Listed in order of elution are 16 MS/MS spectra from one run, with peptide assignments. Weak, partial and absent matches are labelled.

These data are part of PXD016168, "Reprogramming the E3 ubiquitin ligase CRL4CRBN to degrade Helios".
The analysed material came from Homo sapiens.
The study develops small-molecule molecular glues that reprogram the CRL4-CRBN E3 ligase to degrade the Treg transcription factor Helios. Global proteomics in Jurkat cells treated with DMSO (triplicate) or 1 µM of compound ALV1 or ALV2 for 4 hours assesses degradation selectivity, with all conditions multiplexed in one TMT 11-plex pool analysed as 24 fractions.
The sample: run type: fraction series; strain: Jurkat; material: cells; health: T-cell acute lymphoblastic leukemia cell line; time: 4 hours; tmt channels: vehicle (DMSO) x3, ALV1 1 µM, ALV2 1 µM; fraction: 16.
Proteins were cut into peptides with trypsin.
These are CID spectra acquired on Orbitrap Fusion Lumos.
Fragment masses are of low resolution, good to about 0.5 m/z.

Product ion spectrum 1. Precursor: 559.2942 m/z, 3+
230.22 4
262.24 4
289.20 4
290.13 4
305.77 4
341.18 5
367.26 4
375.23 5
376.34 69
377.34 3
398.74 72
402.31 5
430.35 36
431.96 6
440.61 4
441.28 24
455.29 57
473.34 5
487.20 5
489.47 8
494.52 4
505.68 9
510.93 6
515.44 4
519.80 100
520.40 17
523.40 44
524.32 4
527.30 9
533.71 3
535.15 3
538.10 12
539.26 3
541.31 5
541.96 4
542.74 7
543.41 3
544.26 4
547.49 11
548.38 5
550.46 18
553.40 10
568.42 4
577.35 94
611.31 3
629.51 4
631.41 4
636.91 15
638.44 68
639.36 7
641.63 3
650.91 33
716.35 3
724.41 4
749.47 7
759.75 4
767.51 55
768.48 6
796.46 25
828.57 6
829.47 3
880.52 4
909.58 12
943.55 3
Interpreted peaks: 367.26 -> b1; 376.34 -> y1; 377.34 -> y1 13C; 398.74 -> b5^2; 455.29 -> b6^2; 519.80 -> b7^2; 523.40 -> y2; 524.32 -> y2 13C; 553.40 -> precursor-18^3; 577.35 -> b8^2; 638.44 -> y3; 639.36 -> y3 13C; 650.91 -> b9^2; 749.47 -> y4-18; 767.51 -> y4; 768.48 -> y4 13C; 796.46 -> b5; 880.52 -> y5; 909.58 -> b6
Sequence: (tmt)-HQDADIEDFK(tmt)
Confidence: 0.99
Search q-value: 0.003 | Organism: Homo sapiens

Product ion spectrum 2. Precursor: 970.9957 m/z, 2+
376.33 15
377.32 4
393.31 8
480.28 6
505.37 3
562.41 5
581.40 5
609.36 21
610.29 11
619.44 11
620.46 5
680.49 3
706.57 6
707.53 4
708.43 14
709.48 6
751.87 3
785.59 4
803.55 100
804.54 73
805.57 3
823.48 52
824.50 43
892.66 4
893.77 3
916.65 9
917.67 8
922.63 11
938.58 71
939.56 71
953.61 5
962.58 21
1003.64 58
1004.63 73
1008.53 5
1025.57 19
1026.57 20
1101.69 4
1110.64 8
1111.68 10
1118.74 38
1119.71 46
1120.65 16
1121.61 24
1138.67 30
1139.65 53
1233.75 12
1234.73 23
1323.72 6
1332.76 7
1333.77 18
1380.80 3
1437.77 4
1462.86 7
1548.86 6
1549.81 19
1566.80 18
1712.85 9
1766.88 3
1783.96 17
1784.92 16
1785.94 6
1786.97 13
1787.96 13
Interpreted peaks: 376.33 -> y1; 377.32 -> y1 13C; 393.31 -> b1; 480.28 -> b2; 505.37 -> y2; 562.41 -> y3; 581.40 -> a3; 609.36 -> b3; 619.44 -> y4; 620.46 -> y4 13C; 680.49 -> a4; 706.57 -> y5; 708.43 -> b4; 709.48 -> b4 13C; 785.59 -> y6-18; 803.55 -> y6; 823.48 -> b5; 916.65 -> y7; 938.58 -> b6; 1003.64 -> y8; 1008.53 -> b7-17; 1025.57 -> b7; 1101.69 -> y9-17; 1110.64 -> a8; 1118.74 -> y9; 1121.61 -> b8-17; 1138.67 -> b8; 1233.75 -> y10; 1332.76 -> y11; 1548.86 -> y13
Sequence: (tmt)-YSEVDDSLPSGGEK(tmt)
Confidence: 0.99
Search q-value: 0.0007 | Organism: Homo sapiens

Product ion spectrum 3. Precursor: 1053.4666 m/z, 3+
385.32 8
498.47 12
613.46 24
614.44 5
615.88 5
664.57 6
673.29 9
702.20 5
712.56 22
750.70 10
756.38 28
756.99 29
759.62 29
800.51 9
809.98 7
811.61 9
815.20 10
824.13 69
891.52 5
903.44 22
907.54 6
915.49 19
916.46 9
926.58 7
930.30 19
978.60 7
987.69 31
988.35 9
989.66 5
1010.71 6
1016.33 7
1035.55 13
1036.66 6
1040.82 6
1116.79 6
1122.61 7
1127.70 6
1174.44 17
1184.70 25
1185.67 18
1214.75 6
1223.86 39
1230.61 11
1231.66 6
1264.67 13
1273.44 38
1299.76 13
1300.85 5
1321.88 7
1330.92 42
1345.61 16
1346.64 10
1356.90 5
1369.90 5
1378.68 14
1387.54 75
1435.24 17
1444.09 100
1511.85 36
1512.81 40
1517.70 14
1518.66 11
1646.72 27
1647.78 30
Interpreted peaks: nothing assigned
Sequence: unknown

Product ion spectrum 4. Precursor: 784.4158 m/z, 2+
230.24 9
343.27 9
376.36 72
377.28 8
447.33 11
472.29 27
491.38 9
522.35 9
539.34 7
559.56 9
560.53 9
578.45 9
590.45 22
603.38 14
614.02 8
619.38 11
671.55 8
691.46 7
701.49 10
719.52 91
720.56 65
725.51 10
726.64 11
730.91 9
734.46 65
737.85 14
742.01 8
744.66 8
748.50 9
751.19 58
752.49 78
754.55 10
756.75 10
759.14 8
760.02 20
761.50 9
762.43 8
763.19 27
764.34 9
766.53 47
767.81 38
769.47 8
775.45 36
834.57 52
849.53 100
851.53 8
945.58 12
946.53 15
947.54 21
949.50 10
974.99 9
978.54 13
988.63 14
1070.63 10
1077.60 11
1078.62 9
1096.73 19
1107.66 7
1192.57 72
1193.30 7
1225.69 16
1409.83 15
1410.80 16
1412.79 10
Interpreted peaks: 343.27 -> b1; 376.36 -> y1; 377.28 -> y1 13C; 472.29 -> b2; 491.38 -> y2; 590.45 -> y3; 619.38 -> b3; 701.49 -> y4-18; 719.52 -> y4; 734.46 -> b4; 775.45 -> precursor-18^2; 834.57 -> y5; 849.53 -> b5; 949.50 -> y6; 978.54 -> b6; 1077.60 -> b7; 1096.73 -> y7; 1192.57 -> b8; 1225.69 -> y8
Sequence: (tmt)-IEFDN(deam)EVDK(tmt)
Confidence: 0.99
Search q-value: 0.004 | Organism: Homo sapiens

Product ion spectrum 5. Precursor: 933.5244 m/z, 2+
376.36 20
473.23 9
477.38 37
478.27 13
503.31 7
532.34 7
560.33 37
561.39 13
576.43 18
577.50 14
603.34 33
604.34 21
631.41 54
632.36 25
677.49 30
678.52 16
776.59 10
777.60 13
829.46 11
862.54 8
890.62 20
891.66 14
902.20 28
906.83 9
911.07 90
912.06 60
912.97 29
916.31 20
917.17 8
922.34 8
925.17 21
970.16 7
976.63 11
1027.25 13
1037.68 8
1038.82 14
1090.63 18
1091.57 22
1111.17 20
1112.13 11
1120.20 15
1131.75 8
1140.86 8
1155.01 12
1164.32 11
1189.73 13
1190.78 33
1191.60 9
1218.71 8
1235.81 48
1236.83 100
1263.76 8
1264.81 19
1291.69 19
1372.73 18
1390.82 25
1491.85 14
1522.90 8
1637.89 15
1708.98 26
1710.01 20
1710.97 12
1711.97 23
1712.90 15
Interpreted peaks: 376.36 -> y1; 477.38 -> y2; 478.27 -> y2 13C; 503.31 -> b3; 532.34 -> a4; 560.33 -> b4; 561.39 -> b4 13C; 576.43 -> y3; 603.34 -> a5; 631.41 -> b5; 632.36 -> b5 13C; 677.49 -> y4; 678.52 -> y4 13C; 776.59 -> y5; 829.46 -> b7; 890.62 -> y6; 891.66 -> y6 13C; 976.63 -> b8; 1037.68 -> y7; 1090.63 -> b9; 1189.73 -> b10; 1218.71 -> y9-17; 1235.81 -> y9; 1372.73 -> b12-17
Sequence: (tmt)-S(fo)TGGAPTFNVTVTK(tmt)
Confidence: 0.55
Other candidates: (tmt)-ST(fo)GGAPTFNVTVTK(tmt) [0.35]
Same sequence; the site is what is uncertain.
Organism: Homo sapiens

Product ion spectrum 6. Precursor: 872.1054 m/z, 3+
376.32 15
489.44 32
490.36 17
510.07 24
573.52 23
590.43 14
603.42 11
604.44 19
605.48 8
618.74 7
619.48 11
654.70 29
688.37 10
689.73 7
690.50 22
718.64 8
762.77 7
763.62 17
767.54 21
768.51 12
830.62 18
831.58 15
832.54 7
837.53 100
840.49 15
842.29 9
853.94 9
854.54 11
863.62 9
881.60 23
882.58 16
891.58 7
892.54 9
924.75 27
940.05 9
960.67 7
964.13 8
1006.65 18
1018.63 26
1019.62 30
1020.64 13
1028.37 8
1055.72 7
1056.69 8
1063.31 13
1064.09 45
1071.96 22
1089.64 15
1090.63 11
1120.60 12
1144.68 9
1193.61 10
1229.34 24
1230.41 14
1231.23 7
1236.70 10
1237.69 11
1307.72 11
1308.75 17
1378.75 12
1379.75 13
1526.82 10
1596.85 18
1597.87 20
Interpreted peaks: 376.32 -> y1; 489.44 -> y2; 510.07 -> y6^2; 603.42 -> b3; 604.44 -> y3; 605.48 -> y3 13C; 654.70 -> y9^2 or b9^2; 718.64 -> y11^2; 763.62 -> b11^2 or y17^3; 767.54 -> y4; 768.51 -> y4 13C; 863.62 -> y5-18 or a5; 881.60 -> y5; 882.58 -> y5 13C; 891.58 -> b5; 924.75 -> b14^2; 1006.65 -> y15^2; 1018.63 -> y6; 1019.62 -> b6; 1020.64 -> b6 13C; 1063.31 -> y16^2; 1089.64 -> y7; 1090.63 -> y7 13C; 1144.68 -> y17^2; 1236.70 -> y8; 1307.72 -> b9 or y9; 1378.75 -> b10 or y10; 1596.85 -> b12; 1597.87 -> b12 13C
Sequence: (tmt)-PYLC(cam)QQC(cam)GAAFAHNYDLK(tmt)
Confidence: 0.99
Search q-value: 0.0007 | Organism: Homo sapiens

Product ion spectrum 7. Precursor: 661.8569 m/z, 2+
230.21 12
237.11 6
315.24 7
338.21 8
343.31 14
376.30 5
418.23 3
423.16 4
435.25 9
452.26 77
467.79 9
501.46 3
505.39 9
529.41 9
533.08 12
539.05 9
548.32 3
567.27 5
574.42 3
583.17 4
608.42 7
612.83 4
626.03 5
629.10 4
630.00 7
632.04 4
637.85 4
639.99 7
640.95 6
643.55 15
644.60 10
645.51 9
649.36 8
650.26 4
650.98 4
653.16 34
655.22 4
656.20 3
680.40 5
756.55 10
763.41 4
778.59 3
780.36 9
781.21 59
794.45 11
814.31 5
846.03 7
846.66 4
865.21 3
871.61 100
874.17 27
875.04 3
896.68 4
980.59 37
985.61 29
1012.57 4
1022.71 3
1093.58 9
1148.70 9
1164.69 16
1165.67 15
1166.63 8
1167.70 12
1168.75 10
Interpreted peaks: 315.24 -> a1; 338.21 -> y2; 343.31 -> b1; 435.25 -> y3-17; 452.26 -> y3; 501.46 -> a2; 529.41 -> b2; 567.27 -> y4; 643.55 -> b3; 653.16 -> precursor-18^2; 680.40 -> y5; 756.55 -> b4; 794.45 -> y6; 871.61 -> b5; 980.59 -> y7; 985.61 -> b6; 1148.70 -> b7
Sequence: (tmt)-LWNLN(deam)NYR
Confidence: 0.99
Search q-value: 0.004 | Organism: Homo sapiens

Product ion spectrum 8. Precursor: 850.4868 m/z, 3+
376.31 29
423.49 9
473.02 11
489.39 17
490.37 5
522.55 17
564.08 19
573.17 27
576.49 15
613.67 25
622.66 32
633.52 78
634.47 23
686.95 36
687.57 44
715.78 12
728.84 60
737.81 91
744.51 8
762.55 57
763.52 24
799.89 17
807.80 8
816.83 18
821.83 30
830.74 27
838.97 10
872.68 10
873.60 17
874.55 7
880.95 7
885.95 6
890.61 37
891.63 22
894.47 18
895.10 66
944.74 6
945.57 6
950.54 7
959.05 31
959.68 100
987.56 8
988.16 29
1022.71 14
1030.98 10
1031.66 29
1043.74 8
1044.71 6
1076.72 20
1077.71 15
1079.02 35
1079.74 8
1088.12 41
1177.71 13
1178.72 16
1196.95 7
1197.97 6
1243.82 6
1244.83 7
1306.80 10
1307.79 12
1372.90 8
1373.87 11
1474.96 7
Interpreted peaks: 376.31 -> y1; 423.49 -> b3^2; 473.02 -> b4^2; 489.39 -> y2; 490.37 -> y2 13C; 522.55 -> b5^2; 573.17 -> b6^2; 576.49 -> y3; 622.66 -> b7^2; 633.52 -> y4; 634.47 -> y4 13C; 686.95 -> b8^2; 737.81 -> b9^2; 744.51 -> y5-18; 762.55 -> y5; 763.52 -> y5 13C; 830.74 -> b10^2; 872.68 -> y6-18; 873.60 -> y6-17; 874.55 -> y6-17 13C; 890.61 -> y6; 891.63 -> y6 13C; 894.47 -> b11^2; 944.74 -> b4; 959.05 -> b12^2; 987.56 -> b13^2; 1030.98 -> b14^2; 1043.74 -> b5; 1044.71 -> b5 13C; 1076.72 -> y7; 1077.71 -> y7 13C; 1177.71 -> y8; 1243.82 -> b7; 1306.80 -> y9; 1372.90 -> b8
Sequence: (tmt)-K(tmt)EEVVTVETWQEGSLK(tmt)
Confidence: 0.99
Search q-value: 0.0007 | Organism: Homo sapiens

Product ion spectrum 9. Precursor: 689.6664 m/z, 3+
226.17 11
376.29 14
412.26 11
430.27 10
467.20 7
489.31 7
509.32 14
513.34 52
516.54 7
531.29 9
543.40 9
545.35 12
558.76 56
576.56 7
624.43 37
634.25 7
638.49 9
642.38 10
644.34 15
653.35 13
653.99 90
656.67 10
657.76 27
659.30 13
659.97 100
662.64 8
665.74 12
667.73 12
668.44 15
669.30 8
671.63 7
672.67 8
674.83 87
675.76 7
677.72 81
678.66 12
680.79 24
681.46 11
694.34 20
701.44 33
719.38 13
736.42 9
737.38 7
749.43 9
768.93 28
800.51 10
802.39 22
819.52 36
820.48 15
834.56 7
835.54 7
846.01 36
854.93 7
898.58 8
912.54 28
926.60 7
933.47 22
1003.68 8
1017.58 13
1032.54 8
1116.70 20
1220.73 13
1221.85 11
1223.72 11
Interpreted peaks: nothing assigned
Sequence: unassigned

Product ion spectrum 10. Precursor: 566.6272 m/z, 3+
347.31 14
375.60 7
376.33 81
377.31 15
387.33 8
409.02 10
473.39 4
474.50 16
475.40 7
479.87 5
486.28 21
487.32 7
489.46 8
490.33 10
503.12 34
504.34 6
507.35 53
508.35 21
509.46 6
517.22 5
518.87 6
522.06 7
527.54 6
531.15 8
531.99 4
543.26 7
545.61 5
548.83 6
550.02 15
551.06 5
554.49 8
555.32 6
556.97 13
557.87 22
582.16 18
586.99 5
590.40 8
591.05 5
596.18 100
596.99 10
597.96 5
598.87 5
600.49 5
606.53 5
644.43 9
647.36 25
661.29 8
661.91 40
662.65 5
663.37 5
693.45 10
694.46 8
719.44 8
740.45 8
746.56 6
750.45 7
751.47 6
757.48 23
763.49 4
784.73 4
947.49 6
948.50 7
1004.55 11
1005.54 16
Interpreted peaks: 347.31 -> y3^2; 376.33 -> y1; 377.31 -> y1 13C; 409.02 -> b6^2; 474.50 -> b7^2; 503.12 -> b8^2; 507.35 -> y2; 508.35 -> y2 13C; 596.18 -> b9^2; 644.43 -> b4-18; 693.45 -> y3; 719.44 -> b5; 750.45 -> y4; 947.49 -> b7; 1004.55 -> b8
Sequence: (tmt)-AETMGPMGWMK(tmt) at M+1
Confidence: 0.99
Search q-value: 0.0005 | Organism: Homo sapiens

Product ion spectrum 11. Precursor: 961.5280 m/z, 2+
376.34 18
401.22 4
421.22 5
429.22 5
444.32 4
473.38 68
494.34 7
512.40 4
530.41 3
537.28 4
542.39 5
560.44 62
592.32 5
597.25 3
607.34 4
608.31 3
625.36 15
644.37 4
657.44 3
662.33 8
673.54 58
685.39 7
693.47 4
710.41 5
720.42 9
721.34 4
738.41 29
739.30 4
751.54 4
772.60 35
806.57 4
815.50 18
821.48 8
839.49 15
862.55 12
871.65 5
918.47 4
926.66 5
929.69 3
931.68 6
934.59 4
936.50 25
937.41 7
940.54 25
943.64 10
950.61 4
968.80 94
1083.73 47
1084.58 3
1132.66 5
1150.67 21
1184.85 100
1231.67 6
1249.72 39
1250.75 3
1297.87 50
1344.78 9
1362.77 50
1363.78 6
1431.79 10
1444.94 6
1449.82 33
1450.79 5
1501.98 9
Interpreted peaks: 376.34 -> y1; 421.22 -> b3; 473.38 -> y2; 560.44 -> y3; 607.34 -> b5-18; 625.36 -> b5; 673.54 -> y4; 710.41 -> a6; 720.42 -> b6-18; 738.41 -> b6; 739.30 -> b6 13C; 751.54 -> y12^2; 772.60 -> y5; 815.50 -> y13^2; 821.48 -> b7-18; 839.49 -> b7; 871.65 -> y6; 936.50 -> b8-18; 968.80 -> y7; 1083.73 -> y8; 1084.58 -> y8 13C; 1132.66 -> b10-18; 1150.67 -> b10; 1184.85 -> y9; 1231.67 -> b11-18; 1249.72 -> b11; 1250.75 -> b11 13C; 1297.87 -> y10; 1344.78 -> b12-18; 1362.77 -> b12; 1363.78 -> b12 13C; 1431.79 -> b13-18; 1444.94 -> y11; 1449.82 -> b13; 1450.79 -> b13 13C; 1501.98 -> y12
Sequence: YEQGFITDPVVLSPK(tmt)
Confidence: 0.99
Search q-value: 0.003 | Organism: Homo sapiens

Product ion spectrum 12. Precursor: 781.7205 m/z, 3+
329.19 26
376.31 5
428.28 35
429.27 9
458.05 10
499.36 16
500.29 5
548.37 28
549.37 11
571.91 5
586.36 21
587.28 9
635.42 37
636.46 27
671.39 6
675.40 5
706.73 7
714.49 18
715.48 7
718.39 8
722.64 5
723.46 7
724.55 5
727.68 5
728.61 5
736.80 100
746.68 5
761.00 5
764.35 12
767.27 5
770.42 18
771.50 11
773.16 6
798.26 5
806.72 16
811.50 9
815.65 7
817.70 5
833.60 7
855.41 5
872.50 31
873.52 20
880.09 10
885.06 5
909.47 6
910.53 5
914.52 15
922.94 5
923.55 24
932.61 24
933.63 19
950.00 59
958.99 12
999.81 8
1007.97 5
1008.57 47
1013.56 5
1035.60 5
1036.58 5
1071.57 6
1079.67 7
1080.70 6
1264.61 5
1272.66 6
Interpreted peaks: 329.19 -> y3; 428.28 -> y4; 429.27 -> y4 13C; 499.36 -> y5; 500.29 -> y5 13C; 586.36 -> y6; 587.28 -> y6 13C; 635.42 -> b3; 714.49 -> y7 or b4-18; 736.80 -> b10^2; 806.72 -> y15^2 or b12-18^2; 833.60 -> b5; 872.50 -> y9; 873.52 -> y9 13C; 922.94 -> b14^2; 932.61 -> b6; 1007.97 -> b16^2; 1035.60 -> y10; 1079.67 -> b7; 1264.61 -> y12
Sequence: (tmt)-EYIPTVFDNYSAQSAVD(-h2o)GR
Confidence: 0.85
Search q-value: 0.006 | Organism: Homo sapiens

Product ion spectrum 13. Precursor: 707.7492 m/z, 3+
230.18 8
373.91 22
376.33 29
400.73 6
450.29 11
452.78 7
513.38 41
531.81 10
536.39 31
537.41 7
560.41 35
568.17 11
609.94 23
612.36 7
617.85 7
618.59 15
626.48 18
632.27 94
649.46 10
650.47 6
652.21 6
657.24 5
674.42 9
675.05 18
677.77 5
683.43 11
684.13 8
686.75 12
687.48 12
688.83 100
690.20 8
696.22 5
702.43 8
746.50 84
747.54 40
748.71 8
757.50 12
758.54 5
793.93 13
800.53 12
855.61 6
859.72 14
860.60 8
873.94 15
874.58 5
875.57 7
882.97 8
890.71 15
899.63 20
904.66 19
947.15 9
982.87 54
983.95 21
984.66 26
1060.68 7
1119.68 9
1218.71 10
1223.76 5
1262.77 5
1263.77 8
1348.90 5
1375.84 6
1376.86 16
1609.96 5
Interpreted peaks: 373.91 -> y4^2; 376.33 -> y1; 536.39 -> y2; 537.41 -> y2 13C; 568.17 -> b7^2; 618.59 -> a3; 632.27 -> b8^2; 649.46 -> y3; 688.83 -> b9^2; 690.20 -> y9^2; 746.50 -> y4; 747.54 -> y4 13C; 793.93 -> b11^2; 855.61 -> b5-17; 859.72 -> y5; 860.60 -> y5 13C; 873.94 -> b12^2; 1262.77 -> b8; 1375.84 -> b9
Sequence: (tmt)-IFRPEVYQLPIC(cam)K(tmt)
Confidence: 0.99
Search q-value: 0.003 | Organism: Homo sapiens

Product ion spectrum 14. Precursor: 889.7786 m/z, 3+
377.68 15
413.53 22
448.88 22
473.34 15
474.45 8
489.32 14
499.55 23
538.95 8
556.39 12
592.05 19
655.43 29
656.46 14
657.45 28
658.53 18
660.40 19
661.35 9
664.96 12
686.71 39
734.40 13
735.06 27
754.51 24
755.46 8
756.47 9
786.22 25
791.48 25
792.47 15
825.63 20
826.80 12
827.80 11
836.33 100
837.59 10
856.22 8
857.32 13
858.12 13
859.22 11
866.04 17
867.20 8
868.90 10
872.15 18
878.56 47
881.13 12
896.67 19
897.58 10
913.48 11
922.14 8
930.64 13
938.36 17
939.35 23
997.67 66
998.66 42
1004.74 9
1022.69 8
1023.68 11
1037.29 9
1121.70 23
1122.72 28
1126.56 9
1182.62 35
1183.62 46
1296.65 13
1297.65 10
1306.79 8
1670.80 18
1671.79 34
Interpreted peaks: 413.53 -> b7^2; 499.55 -> b9^2; 538.95 -> b10-18^2; 556.39 -> b4; 592.05 -> y9^2; 655.43 -> b5; 656.46 -> b5 13C; 660.40 -> y5; 661.35 -> y5 13C; 686.71 -> b12^2; 754.51 -> b6; 755.46 -> b6 13C; 791.48 -> y6; 792.47 -> y6 13C; 825.63 -> b7; 826.80 -> b7 13C; 836.33 -> y13^2; 878.56 -> b8-18; 896.67 -> b8; 897.58 -> b8 13C; 922.14 -> y15^2; 938.36 -> y7; 939.35 -> b16^2; 997.67 -> b9; 998.66 -> b9 13C; 1004.74 -> b17^2; 1182.62 -> y9; 1296.65 -> y10; 1297.65 -> y10 13C; 1670.80 -> y13
Sequence: (tmt)-SAPAVVAATPNYNPFFMNEQNR
Confidence: 0.99
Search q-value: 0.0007 | Organism: Homo sapiens

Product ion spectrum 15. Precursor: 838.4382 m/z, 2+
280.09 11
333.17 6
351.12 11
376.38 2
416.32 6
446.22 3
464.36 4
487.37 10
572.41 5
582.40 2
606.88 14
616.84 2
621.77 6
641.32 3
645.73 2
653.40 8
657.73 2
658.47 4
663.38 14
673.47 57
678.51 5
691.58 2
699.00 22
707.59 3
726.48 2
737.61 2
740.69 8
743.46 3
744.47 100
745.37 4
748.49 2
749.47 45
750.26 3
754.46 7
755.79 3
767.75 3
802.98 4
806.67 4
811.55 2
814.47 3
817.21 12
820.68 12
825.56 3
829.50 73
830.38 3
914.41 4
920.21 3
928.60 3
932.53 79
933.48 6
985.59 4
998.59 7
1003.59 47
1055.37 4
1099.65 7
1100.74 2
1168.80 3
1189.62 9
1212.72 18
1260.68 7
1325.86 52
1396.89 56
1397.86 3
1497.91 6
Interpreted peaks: 280.09 -> y2; 333.17 -> y3-18; 351.12 -> y3; 416.32 -> b2; 446.22 -> y4-18; 464.36 -> y4; 487.37 -> b3; 673.47 -> b4; 726.48 -> b5-18; 744.47 -> b5; 745.37 -> b5 13C; 748.49 -> y7; 829.50 -> precursor-18^2; 928.60 -> b7; 932.53 -> y9; 933.48 -> y9 13C; 1003.59 -> y10; 1099.65 -> b9; 1100.74 -> b9 13C; 1189.62 -> y11; 1212.72 -> b10; 1260.68 -> y12; 1325.86 -> b11; 1396.89 -> b12; 1397.86 -> b12 13C; 1497.91 -> b13
Sequence: (tmt)-SVAWAPSGNLLATC(cam)
Confidence: 0.99
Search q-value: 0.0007 | Organism: Homo sapiens

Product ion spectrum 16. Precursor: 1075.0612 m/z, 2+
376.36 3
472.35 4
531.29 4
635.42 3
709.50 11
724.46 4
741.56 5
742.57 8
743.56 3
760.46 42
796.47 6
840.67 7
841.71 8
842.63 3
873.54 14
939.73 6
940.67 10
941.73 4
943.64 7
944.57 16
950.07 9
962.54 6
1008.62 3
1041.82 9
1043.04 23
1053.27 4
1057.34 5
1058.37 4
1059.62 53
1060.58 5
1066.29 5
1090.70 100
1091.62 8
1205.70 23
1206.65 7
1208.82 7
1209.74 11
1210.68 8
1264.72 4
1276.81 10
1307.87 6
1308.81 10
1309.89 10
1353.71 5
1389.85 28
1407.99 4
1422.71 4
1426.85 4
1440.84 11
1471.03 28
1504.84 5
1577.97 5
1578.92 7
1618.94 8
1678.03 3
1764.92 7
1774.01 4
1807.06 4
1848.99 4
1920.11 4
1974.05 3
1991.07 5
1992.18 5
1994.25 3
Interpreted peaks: 472.35 -> y8^2; 531.29 -> b3; 709.50 -> y6; 742.57 -> b5-18; 760.46 -> b5; 796.47 -> y7; 873.54 -> b6; 943.64 -> y8; 944.57 -> b7; 1059.62 -> b8; 1060.58 -> b8 13C; 1066.29 -> precursor-18^2; 1090.70 -> y9; 1091.62 -> y9 13C; 1205.70 -> y10; 1206.65 -> b9; 1276.81 -> y11; 1353.71 -> b10; 1389.85 -> y12; 1422.71 -> b11-18; 1440.84 -> b11; 1504.84 -> y13; 1618.94 -> y14; 1764.92 -> b14; 1848.99 -> y16
Sequence: (tmt)-ATENDIAN(deam)FFSPLNPIR
Confidence: 0.99
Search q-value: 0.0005 | Organism: Homo sapiens